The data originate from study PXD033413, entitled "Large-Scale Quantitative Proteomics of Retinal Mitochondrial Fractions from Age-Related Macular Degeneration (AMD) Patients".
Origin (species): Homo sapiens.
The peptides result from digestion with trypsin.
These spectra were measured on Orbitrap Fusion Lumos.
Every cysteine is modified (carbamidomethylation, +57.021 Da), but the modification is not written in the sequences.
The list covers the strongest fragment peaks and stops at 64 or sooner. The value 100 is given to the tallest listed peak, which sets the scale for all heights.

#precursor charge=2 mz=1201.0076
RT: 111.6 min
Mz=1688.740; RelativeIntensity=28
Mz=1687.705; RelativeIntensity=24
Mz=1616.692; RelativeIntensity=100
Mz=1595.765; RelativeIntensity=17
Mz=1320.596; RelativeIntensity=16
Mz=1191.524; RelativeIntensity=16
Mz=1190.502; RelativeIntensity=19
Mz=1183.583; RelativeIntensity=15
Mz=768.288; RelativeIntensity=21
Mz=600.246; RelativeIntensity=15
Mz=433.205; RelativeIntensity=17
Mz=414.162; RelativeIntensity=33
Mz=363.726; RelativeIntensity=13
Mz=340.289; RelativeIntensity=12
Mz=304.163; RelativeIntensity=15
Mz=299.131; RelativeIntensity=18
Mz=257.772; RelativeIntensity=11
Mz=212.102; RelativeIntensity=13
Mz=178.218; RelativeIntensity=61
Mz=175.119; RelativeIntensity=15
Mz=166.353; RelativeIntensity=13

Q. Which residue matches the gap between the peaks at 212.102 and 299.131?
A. The observed gap, 87.029, agrees with the residue mass of serine (S), 87.032.

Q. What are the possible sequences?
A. PNSDWNAPAEEWGNWVDEER
Estimated confidence: 0.99

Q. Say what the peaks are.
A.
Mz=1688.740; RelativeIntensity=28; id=?
Mz=1687.705; RelativeIntensity=24; id=y14
Mz=1616.692; RelativeIntensity=100; id=y13
Mz=1595.765; RelativeIntensity=17; id=?
Mz=1320.596; RelativeIntensity=16; id=?
Mz=1191.524; RelativeIntensity=16; id=?
Mz=1190.502; RelativeIntensity=19; id=y9
Mz=1183.583; RelativeIntensity=15; id=?
Mz=768.288; RelativeIntensity=21; id=b7-NH3
Mz=600.246; RelativeIntensity=15; id=b5
Mz=433.205; RelativeIntensity=17; id=y3
Mz=414.162; RelativeIntensity=33; id=b4
Mz=363.726; RelativeIntensity=13; id=?
Mz=340.289; RelativeIntensity=12; id=?
Mz=304.163; RelativeIntensity=15; id=y2
Mz=299.131; RelativeIntensity=18; id=b3
Mz=257.772; RelativeIntensity=11; id=?
Mz=212.102; RelativeIntensity=13; id=b2
Mz=178.218; RelativeIntensity=61; id=?
Mz=175.119; RelativeIntensity=15; id=y1
Mz=166.353; RelativeIntensity=13; id=?